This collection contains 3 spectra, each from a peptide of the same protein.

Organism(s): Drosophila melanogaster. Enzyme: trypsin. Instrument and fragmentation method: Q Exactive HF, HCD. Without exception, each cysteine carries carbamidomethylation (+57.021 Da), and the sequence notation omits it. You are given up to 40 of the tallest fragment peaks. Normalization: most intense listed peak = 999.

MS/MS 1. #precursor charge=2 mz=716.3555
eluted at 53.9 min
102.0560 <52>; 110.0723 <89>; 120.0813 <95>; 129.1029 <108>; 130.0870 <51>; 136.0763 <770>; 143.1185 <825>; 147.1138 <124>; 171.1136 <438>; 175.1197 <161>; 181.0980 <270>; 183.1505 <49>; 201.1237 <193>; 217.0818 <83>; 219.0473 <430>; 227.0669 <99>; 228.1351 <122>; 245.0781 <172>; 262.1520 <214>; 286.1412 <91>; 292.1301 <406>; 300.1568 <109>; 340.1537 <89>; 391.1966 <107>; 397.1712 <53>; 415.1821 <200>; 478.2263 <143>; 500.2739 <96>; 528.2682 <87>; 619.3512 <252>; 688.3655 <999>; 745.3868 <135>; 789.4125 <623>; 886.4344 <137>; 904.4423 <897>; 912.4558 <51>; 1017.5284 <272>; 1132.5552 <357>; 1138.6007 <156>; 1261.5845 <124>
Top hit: GLEDLDTPLSESR [firm]
Peak identities:
102.0560 <52> (imm. E); 110.0723 <89> (?); 120.0813 <95> (?); 129.1029 <108> (?); 130.0870 <51> (?); 136.0763 <770> (?); 143.1185 <825> (a2); 147.1138 <124> (?); 171.1136 <438> (b2); 175.1197 <161> (y1); 181.0980 <270> (?); 183.1505 <49> (?); 201.1237 <193> (int(LS)); 217.0818 <83> (int(DT)); 219.0473 <430> (?); 227.0669 <99> (int(ED-H2O)); 228.1351 <122> (?); 245.0781 <172> (int(ED)); 262.1520 <214> (y2); 286.1412 <91> (?); 292.1301 <406> (?); 300.1568 <109> (b3); 340.1537 <89> (?); 391.1966 <107> (y3); 397.1712 <53> (b4-H2O); 415.1821 <200> (b4); 478.2263 <143> (y4); 500.2739 <96> (a5); 528.2682 <87> (b5); 619.3512 <252> (?); 688.3655 <999> (y6); 745.3868 <135> (?); 789.4125 <623> (y7); 886.4344 <137> (y8-H2O); 904.4423 <897> (y8); 912.4558 <51> (?); 1017.5284 <272> (y9); 1132.5552 <357> (y10); 1138.6007 <156> (?); 1261.5845 <124> (y11)

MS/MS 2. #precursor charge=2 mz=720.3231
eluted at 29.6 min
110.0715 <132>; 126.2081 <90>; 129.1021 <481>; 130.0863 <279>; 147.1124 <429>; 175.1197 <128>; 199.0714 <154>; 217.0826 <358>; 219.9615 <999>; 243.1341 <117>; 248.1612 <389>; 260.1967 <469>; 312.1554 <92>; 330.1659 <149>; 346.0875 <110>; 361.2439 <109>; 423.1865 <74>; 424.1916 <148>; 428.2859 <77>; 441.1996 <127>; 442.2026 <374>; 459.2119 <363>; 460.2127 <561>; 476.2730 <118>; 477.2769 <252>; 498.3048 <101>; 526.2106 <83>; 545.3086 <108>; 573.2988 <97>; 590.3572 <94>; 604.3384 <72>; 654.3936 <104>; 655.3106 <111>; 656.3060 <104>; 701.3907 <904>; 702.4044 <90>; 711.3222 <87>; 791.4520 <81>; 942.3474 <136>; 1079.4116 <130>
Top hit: DDDESSHGVHITK [firm]
Peak identities:
110.0715 <132> (imm. H); 126.2081 <90> (?); 129.1021 <481> (y1-H2O); 130.0863 <279> (y1-NH3); 147.1124 <429> (y1); 175.1197 <128> (?); 199.0714 <154> (?); 217.0826 <358> (?); 219.9615 <999> (?); 243.1341 <117> (?); 248.1612 <389> (y2); 260.1967 <469> (?); 312.1554 <92> (?); 330.1659 <149> (?); 346.0875 <110> (b3); 361.2439 <109> (y3); 423.1865 <74> (?); 424.1916 <148> (?); 428.2859 <77> (?); 441.1996 <127> (?); 442.2026 <374> (?); 459.2119 <363> (?); 460.2127 <561> (?); 476.2730 <118> (?); 477.2769 <252> (?); 498.3048 <101> (y4); 526.2106 <83> (?); 545.3086 <108> (?); 573.2988 <97> (?); 590.3572 <94> (?); 604.3384 <72> (?); 654.3936 <104> (y6); 655.3106 <111> (?); 656.3060 <104> (?); 701.3907 <904> (?); 702.4044 <90> (?); 711.3222 <87> (precursor-H2O^2); 791.4520 <81> (y7); 942.3474 <136> (b9); 1079.4116 <130> (b10)

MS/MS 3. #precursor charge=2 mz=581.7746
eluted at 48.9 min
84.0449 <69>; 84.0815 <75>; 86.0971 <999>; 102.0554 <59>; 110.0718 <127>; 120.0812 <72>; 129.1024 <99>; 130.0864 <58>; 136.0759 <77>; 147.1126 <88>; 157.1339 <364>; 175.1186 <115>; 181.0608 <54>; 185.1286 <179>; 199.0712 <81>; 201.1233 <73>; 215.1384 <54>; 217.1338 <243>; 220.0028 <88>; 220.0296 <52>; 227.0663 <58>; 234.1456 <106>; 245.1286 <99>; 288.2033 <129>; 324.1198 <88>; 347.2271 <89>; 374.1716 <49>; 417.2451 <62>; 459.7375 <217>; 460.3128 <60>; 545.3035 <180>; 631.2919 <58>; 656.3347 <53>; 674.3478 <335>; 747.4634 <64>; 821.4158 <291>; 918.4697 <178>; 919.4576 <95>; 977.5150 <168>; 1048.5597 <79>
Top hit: EDPFEQELR [firm]
Peak identities:
84.0449 <69> (imm. E-H2O); 84.0815 <75> (?); 86.0971 <999> (imm. L/I); 102.0554 <59> (a1); 110.0718 <127> (?); 120.0812 <72> (imm. F); 129.1024 <99> (?); 130.0864 <58> (?); 136.0759 <77> (?); 147.1126 <88> (?); 157.1339 <364> (?); 175.1186 <115> (y1); 181.0608 <54> (?); 185.1286 <179> (?); 199.0712 <81> (?); 201.1233 <73> (?); 215.1384 <54> (?); 217.1338 <243> (int(PF-CO)); 220.0028 <88> (?); 220.0296 <52> (?); 227.0663 <58> (b2-H2O); 234.1456 <106> (?); 245.1286 <99> (int(PF)); 288.2033 <129> (y2); 324.1198 <88> (b3-H2O); 347.2271 <89> (?); 374.1716 <49> (int(PFE)); 417.2451 <62> (y3); 459.7375 <217> (y7^2); 460.3128 <60> (?); 545.3035 <180> (y4); 631.2919 <58> (?); 656.3347 <53> (y5-H2O); 674.3478 <335> (y5); 747.4634 <64> (?); 821.4158 <291> (y6); 918.4697 <178> (y7); 919.4576 <95> (?); 977.5150 <168> (?); 1048.5597 <79> (?)
Probable co-eluting peptide: LADDSSLLLSK (2+), giving y1 = 147.1126, b2 = 185.1286, y2 = 234.1456, y3 = 347.2271, y4 = 460.3128, y7 = 747.4634, y9 = 977.5150

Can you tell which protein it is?
Aspartyl beta-hydroxylase, isoform L (Asph, A0A0B4KFS5).

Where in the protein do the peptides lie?
DDDESSHGVHITK (18-30), GLEDLDTPLSESR (76-88), EDPFEQELR (567-575).

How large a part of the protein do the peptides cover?
The protein has 991 residues and they cover 35 of them (4%).